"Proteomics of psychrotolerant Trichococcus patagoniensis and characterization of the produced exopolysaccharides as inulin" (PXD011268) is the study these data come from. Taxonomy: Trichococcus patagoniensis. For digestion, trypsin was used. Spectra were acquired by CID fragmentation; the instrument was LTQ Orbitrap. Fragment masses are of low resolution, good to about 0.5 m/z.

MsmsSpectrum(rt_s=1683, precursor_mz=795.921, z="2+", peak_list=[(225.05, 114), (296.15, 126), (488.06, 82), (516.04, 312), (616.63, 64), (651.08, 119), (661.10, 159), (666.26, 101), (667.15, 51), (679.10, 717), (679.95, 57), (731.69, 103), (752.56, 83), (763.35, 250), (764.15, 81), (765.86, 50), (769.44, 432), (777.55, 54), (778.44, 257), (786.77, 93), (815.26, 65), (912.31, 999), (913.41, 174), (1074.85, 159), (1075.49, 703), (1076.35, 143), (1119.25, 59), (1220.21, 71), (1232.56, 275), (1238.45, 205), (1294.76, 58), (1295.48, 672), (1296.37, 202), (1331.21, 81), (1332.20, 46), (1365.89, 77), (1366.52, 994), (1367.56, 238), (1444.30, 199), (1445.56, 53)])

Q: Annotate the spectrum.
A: 912.31 y9+ | 1366.52 y13+ | 679.10 b6+ | 1075.49 y10+ | 1295.48 y12+ | 516.04 b5+ | 1232.56 b12+ | 1367.56 y13+ M+1 | 1238.45 y11+ | 1296.37 y12+ M+1 | 913.41 y9+ M+1 | 661.10 b6-H2O+ | 1076.35 y10+ M+1 | 296.15 b3+ | 651.08 a6+ | 225.05 b2+ | 666.26 b13++ | 786.77 parent-H2O++ | 752.56 y14++ | 488.06 a5+ | 815.26 y8+ | 616.63 b12++ | 1119.25 b11+ | 679.95 b6+ M+1

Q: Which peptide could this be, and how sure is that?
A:
1. SHAGYYPNASAIVLK 0.99

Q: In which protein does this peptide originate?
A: NADPH-dependent 2,4-dienoyl-CoA reductase/sulfur reductase-like enzyme (C8U37_10398, A0A2T5IPG5), residues 362 to 376.

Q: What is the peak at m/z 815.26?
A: At m/z 815.26: y8+, corresponding to the last 8 residues (NASAIVLK), charge 1+.

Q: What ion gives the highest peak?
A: It is y9+ at m/z 912.31: the last 9 residues (PNASAIVLK), charge 1+.

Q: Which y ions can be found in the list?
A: y8, y9, y10, y11, y12, y13 and y14.